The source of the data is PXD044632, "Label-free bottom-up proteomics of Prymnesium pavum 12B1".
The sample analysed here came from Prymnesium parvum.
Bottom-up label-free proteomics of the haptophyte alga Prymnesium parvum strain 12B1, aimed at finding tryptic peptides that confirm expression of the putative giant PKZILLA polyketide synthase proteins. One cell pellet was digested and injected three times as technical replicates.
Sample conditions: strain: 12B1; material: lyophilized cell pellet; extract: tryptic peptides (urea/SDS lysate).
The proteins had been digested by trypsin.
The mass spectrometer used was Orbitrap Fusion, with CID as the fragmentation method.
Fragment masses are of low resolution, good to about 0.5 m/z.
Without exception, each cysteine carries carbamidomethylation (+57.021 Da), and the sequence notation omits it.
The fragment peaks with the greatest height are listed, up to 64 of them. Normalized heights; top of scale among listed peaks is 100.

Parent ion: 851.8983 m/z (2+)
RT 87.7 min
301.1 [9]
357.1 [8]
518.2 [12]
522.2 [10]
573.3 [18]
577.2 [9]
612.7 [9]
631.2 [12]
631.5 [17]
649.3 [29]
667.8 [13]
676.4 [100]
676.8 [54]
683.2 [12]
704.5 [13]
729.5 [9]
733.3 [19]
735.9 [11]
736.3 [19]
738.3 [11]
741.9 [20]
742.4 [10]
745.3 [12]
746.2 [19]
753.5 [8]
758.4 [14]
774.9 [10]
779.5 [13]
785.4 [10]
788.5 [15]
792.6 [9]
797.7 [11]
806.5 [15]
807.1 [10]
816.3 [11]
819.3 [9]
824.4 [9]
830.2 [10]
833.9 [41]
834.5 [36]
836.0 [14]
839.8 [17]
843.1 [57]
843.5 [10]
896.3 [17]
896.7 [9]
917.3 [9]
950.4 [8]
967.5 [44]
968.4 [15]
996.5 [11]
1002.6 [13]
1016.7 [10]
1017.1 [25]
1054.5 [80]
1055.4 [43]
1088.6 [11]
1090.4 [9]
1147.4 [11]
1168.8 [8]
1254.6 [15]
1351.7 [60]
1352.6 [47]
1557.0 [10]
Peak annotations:
mz,ion
896.3,y7
967.5,y8
1054.5,y9
1254.6,y11
1351.7,y12
676.4,y12^2
741.9,y13^2
649.3,b6
736.3,b7
518.2,b5-18
631.2,b6-18
843.1,parent-18^2
968.4,y8 13C
1055.4,y9 13C
1352.6,y12 13C
Ranking:
* YGMPSISATDQEYLK - 99%
Elemental formula: C75H115N17O26S; Cleavages seen: 6 of 14; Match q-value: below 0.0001; Protein: Beta-glucosidase (AB1Y20_018712, A0AB34JPX0); Location: 396-410; Species: Prymnesium parvum; Measured neutral mass: 1701.782 Da; Residues the ladder does not order: Y1-G2, S5-I6, T9-K15